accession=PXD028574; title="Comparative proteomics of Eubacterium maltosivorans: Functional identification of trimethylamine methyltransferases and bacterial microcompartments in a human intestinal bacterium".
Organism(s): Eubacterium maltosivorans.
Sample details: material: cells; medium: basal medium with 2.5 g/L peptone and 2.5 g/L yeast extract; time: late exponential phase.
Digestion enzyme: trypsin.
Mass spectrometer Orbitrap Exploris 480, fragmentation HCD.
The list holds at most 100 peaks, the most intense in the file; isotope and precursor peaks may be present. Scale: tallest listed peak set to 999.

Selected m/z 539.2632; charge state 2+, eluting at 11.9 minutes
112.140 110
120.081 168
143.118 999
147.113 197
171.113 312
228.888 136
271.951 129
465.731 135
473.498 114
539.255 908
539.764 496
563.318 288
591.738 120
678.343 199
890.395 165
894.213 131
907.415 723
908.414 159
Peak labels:
* 147.113 = y1+
* 563.318 = y5+
* 678.343 = y6+
* 907.415 = y8+
* 171.113 = b2+
* 890.395 = y8-NH3+
* 143.118 = a2+
* 908.414 = y8+ iso1
Match: GLDNDGPYVK (0.90)
Modified residues: none
Bonds covered: 4 of 9
Source protein: DNA 3'-5' helicase (addA, A0A4P9CBD6)
Location: 493-502
Observed mass: 1076.512 Da